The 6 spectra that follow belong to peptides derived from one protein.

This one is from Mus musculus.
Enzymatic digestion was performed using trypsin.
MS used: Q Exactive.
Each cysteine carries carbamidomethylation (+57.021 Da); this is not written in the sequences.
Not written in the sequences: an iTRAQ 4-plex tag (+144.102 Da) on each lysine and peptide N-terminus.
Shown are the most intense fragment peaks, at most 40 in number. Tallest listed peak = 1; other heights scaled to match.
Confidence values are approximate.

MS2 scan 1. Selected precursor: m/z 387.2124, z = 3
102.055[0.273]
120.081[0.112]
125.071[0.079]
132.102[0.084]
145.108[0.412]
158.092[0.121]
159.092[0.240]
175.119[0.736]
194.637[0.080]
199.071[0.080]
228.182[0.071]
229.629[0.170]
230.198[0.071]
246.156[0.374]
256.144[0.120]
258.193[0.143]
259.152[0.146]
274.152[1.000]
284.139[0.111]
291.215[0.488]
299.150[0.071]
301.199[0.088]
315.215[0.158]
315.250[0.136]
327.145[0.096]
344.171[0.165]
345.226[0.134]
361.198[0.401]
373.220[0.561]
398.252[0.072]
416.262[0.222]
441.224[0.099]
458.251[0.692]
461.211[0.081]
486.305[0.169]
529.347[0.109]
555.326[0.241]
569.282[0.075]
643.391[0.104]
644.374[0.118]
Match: EVLSEPWR (high, 99%)
Fragment matches: 102.055 (imm. E); 145.108 (whole tag); 158.092 (y1-NH3); 159.092 (imm. W); 175.119 (y1); 229.629 (y3++); 246.156 (a1); 256.144 (internal PW-CO); 274.152 (b1); 284.139 (internal PW); 344.171 (y2-NH3); 345.226 (a2); 361.198 (y2); 373.220 (b2); 441.224 (y3-NH3); 458.251 (y3); 486.305 (b3); 555.326 (b4-H2O); 569.282 (y4-H2O)

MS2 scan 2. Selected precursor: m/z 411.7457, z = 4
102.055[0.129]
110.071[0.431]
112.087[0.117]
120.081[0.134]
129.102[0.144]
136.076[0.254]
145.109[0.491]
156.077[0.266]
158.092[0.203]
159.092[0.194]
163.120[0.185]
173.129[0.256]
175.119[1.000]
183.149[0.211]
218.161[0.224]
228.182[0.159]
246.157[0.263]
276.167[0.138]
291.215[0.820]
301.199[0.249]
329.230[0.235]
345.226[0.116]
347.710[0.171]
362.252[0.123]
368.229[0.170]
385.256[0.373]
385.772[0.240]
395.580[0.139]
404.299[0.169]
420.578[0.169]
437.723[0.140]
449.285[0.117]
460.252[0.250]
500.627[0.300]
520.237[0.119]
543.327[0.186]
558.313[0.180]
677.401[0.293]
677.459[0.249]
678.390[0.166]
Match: TVDREELKPIR (high, 99%)
Fragment matches: 102.055 (imm. E); 112.087 (imm. R-NH3); 145.109 (whole tag); 158.092 (y1-NH3); 175.119 (y1); 218.161 (a1); 246.157 (b1); 329.230 (y4++); 345.226 (b2); 368.229 (y3-NH3); 385.256 (y3); 385.772 (y5++); 395.580 (y8+++); 420.578 (b8+++); 437.723 (b6++); 460.252 (b3)

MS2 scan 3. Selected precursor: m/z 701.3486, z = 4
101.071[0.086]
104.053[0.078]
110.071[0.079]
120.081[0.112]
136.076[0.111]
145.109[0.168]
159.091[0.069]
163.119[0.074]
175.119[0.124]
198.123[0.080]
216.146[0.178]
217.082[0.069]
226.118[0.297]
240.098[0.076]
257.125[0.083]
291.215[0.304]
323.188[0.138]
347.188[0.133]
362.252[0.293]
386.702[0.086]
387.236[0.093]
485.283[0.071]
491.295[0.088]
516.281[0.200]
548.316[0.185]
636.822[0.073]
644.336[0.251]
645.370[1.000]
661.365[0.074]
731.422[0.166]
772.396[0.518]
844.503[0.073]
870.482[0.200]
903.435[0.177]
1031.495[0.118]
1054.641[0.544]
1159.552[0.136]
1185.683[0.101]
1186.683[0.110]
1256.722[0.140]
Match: ELEQQMQQILDDTSEPQPGEAK (high, 99%)
Fragment matches: 101.071 (imm. Q); 104.053 (imm. M); 145.109 (whole tag); 198.123 (internal PQ-CO); 217.082 (internal DT); 226.118 (internal PQ); 257.125 (internal QQ); 291.215 (y1); 323.188 (y5++); 362.252 (y2); 387.236 (b2); 491.295 (y3); 516.281 (b3); 548.316 (y4); 644.336 (b4); 645.370 (y5); 772.396 (b5); 870.482 (y7); 903.435 (b6); 1031.495 (b7); 1159.552 (b8)

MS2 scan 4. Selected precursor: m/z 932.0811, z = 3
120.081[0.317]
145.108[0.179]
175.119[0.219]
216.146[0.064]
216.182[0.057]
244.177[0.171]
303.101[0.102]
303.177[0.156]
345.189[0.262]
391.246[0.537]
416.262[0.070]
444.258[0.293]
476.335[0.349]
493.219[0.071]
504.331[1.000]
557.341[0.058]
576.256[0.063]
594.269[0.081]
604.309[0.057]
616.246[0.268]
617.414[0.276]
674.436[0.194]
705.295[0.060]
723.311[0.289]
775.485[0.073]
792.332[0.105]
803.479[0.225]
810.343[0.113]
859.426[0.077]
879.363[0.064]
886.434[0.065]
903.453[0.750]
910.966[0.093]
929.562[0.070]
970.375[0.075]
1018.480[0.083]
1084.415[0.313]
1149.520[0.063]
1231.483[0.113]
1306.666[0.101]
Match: SCTTESCNFVLAMMDPTTTAEQR (high, 99%)
Fragment matches: 120.081 (imm. F); 145.108 (whole tag); 175.119 (y1); 303.177 (y2); 493.219 (b3); 576.256 (b4-H2O); 594.269 (b4); 604.309 (y5); 705.295 (b5-H2O); 723.311 (b5); 792.332 (b6-H2O); 810.343 (b6); 886.434 (y8-NH3); 903.453 (y8); 970.375 (b7); 1018.480 (y9); 1084.415 (b8); 1149.520 (y10); 1231.483 (b9)

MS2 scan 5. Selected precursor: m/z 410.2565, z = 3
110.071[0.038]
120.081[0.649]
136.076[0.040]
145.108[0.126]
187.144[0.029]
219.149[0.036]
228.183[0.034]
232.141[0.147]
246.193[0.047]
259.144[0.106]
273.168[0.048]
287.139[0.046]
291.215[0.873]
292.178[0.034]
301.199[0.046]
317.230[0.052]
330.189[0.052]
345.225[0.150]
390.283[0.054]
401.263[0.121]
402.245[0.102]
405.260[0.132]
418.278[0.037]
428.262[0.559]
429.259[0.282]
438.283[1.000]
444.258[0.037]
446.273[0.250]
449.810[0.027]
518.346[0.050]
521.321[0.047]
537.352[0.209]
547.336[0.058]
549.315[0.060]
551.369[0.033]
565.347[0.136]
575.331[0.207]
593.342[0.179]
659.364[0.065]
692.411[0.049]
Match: SITFVVFK (high, 99%)
Fragment matches: 120.081 (imm. F); 145.108 (whole tag); 232.141 (b1); 291.215 (y1); 317.230 (a2); 345.225 (b2); 418.278 (a3); 428.262 (b3-H2O); 438.283 (y2); 446.273 (b3); 537.352 (y3); 565.347 (a4); 575.331 (b4-H2O); 593.342 (b4); 692.411 (b5)

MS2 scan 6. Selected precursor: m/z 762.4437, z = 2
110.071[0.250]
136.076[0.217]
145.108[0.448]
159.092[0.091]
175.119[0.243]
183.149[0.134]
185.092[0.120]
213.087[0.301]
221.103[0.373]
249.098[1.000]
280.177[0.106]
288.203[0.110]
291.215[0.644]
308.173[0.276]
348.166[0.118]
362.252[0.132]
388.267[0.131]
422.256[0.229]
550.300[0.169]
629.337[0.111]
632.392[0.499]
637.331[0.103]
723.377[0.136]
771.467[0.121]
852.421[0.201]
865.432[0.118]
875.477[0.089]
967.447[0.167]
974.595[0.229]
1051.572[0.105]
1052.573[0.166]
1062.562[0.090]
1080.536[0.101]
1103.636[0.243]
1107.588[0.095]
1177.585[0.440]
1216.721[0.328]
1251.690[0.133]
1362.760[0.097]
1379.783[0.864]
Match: YLESVRPLMK (high, 99%)
Fragment matches: 136.076 (imm. Y); 145.108 (whole tag); 280.177 (a1); 291.215 (y1); 308.173 (b1); 422.256 (y2); 550.300 (b3); 632.392 (y4); 637.331 (b4); 771.467 (y5-NH3); 875.477 (b6-NH3); 974.595 (y7); 1103.636 (y8); 1216.721 (y9)

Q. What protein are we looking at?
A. Carnitine O-palmitoyltransferase 1, liver isoform (Cpt1a, P97742).

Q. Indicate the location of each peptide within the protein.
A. YLESVRPLMK (186-195), TVDREELKPIR (285-295), ELEQQMQQILDDTSEPQPGEAK (358-379), SITFVVFK (456-463), SCTTESCNFVLAMMDPTTTAEQR (607-629), EVLSEPWR (676-683).

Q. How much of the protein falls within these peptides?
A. 82 of 773 residues covered (11%).